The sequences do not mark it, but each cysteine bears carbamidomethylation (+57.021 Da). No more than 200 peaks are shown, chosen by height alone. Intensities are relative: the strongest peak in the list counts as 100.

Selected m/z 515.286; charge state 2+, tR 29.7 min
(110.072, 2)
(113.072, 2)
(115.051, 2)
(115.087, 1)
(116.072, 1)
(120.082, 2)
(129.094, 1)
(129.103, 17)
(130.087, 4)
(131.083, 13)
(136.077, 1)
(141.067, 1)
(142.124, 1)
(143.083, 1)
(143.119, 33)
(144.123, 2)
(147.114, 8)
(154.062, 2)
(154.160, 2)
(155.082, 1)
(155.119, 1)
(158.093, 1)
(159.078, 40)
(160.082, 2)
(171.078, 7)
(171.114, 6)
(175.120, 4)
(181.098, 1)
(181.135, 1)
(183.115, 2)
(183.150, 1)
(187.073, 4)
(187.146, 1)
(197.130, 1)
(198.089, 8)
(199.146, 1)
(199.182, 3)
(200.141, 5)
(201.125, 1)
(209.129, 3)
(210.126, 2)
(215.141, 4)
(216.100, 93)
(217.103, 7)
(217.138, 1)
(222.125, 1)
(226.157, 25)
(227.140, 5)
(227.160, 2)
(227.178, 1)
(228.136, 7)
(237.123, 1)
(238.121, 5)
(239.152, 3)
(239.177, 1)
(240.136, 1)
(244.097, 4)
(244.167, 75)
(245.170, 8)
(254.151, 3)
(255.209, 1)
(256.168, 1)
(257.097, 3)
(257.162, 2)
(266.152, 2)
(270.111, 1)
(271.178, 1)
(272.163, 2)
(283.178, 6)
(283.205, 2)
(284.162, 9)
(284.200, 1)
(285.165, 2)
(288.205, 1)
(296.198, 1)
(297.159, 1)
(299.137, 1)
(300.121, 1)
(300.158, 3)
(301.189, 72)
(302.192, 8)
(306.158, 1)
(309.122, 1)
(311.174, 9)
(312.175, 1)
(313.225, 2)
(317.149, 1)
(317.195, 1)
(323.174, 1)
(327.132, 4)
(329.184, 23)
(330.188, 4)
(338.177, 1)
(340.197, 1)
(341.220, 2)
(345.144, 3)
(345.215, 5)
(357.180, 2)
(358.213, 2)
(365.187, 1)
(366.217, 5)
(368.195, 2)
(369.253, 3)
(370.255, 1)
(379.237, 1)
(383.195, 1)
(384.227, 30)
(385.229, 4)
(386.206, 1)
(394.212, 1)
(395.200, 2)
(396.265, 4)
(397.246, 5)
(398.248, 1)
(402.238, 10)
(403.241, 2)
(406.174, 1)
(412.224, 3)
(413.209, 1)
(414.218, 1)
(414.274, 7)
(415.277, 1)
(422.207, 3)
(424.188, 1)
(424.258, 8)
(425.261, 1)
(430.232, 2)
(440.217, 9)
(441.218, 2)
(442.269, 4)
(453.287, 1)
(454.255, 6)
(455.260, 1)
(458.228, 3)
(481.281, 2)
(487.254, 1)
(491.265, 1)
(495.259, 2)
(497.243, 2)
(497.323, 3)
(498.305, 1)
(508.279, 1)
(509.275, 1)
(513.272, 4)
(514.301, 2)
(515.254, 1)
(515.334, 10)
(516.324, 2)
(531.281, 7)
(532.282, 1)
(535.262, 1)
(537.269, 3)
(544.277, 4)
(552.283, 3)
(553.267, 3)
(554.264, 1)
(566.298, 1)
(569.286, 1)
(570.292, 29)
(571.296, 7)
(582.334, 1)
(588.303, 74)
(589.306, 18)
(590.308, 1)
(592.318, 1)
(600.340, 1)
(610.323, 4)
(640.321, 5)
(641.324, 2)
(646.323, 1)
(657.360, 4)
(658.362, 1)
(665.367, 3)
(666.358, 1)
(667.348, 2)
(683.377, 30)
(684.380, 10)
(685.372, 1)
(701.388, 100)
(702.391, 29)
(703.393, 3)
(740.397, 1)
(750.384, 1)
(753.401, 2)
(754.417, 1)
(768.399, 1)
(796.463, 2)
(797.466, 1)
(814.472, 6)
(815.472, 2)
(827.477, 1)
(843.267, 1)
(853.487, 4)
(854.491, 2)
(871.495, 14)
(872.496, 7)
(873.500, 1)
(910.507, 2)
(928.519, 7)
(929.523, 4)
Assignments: y1 = 147.114; y2 = 244.167; y3 = 345.215; y4 = 402.238; y5 = 531.281; y6 = 588.303; y7 = 701.388; y8 = 814.472; y9 = 871.495; y10 = 928.519; b2 = 159.078; b3 = 216.100; b4 = 329.184; b5 = 442.269; y1-H2O = 129.103; y1-NH3 = 130.087; y2-H2O = 226.157; y2-NH3 = 227.140; y4-H2O = 384.227; y5-H2O = 513.272; y6-H2O = 570.292; y7-H2O = 683.377; y8-H2O = 796.463; y9-H2O = 853.487; y10-H2O = 910.507; b2-H2O = 141.067; b3-H2O = 198.089; b4-H2O = 311.174; b5-H2O = 424.258; b6-H2O = 481.281; b7-H2O = 610.323; b8-H2O = 667.348; b9-H2O = 768.399; a2 = 131.083; a4 = 301.189; a5 = 414.274; internal GG = 115.051; internal GI-CO = 143.119; internal GI = 171.114; internal GE = 187.073; internal IL-CO = 199.182; internal IL = 227.178; internal GGI = 228.136; internal GEG = 244.097; internal GIL = 284.200; internal LGE = 300.158; internal GGIL = 341.220; internal GEGT = 345.144; internal LGEG = 357.180; internal GI-CO iso1 = 144.123; b2 iso1 = 160.082; b3 iso1 = 217.103; y2-H2O iso1 = 227.160; y2 iso1 = 245.170; a4 iso1 = 302.192; b4-H2O iso1 = 312.175; b4 iso1 = 330.188; y4-H2O iso1 = 385.229; y4 iso1 = 403.241; a5 iso1 = 415.277; b5-H2O iso1 = 425.261; y5 iso1 = 532.282; y6-H2O iso1 = 571.296; y6 iso1 = 589.306; y6 iso2 = 590.308; y7-H2O iso1 = 684.380; y7 iso1 = 702.391; y7 iso2 = 703.393; y8-H2O iso1 = 797.466; y8 iso1 = 815.472; y9-H2O iso1 = 854.491; y9 iso1 = 872.496; y9 iso2 = 873.500; y10 iso1 = 929.523
Peptide: TGGILGEGTPK
P(correct): 99%
PTMs: none | Formula: C44H76N12O16 | Share of listed intensity explained: 79% | Bonds covered: 10 of 10 | Source protein: Chloride channel CLIC-like protein 1 (CLCC1, Q96S66) | Taxon: Homo sapiens

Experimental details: Taxon: Homo sapiens. MS2 fragmentation method: HCD.